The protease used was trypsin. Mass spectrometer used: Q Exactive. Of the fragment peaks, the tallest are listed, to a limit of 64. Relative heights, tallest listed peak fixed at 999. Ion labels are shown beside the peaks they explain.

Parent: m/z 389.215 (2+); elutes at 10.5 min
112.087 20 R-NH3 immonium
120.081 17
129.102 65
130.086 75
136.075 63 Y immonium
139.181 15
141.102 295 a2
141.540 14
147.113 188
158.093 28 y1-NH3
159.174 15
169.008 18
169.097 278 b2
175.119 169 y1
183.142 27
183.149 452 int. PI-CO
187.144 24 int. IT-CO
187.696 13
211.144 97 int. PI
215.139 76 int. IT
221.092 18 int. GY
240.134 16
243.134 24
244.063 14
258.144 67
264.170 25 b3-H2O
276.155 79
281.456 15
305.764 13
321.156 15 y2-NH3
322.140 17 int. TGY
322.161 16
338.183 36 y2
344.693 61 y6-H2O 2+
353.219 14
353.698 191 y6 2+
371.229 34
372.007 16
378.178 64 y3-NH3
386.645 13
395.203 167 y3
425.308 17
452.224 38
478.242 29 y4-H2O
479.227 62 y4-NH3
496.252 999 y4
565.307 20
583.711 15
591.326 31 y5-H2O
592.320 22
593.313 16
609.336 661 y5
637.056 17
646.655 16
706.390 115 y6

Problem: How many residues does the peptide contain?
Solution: It has 7 residues.

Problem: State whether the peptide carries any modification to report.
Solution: None.

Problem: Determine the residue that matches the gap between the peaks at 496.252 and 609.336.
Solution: The gap amounts to 113.084; the matching residue is leucine or isoleucine (L/I) at residue mass 113.084.

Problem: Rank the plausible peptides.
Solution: APITGYR 0.99

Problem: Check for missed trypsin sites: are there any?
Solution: No missed sites.